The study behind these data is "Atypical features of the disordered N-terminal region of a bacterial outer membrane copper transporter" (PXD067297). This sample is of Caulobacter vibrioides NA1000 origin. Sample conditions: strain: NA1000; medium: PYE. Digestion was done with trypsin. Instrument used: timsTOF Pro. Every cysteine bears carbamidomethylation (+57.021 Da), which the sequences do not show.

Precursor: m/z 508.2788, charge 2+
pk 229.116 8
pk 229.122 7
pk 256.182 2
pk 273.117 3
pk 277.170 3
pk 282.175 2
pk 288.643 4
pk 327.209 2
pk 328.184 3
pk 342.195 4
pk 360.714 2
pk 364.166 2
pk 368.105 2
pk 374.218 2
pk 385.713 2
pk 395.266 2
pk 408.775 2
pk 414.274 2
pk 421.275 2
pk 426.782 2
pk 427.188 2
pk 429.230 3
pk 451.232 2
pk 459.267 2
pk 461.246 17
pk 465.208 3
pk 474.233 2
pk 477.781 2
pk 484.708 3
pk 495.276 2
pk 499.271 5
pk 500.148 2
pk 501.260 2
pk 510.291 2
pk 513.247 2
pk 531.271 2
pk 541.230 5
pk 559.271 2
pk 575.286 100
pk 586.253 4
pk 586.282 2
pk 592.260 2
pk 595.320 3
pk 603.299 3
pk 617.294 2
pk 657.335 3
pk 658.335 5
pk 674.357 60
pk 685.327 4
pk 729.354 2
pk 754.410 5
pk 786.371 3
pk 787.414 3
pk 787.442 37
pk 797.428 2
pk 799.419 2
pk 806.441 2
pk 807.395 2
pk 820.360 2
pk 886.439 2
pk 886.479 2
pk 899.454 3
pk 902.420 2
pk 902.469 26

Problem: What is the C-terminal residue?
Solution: Arginine (R)

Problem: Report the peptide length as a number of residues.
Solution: The peptide is 9 residues long.

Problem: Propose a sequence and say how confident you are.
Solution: LDIVNGQTR (99%)

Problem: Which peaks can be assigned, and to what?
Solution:
461.246  y4
575.286  y5
674.357  y6
787.442  y7
902.469  y8
229.116  b2
657.335  y6-NH3
385.713  y7-NH3²⁺
499.271  parent-H2O²⁺
328.184  internal DIV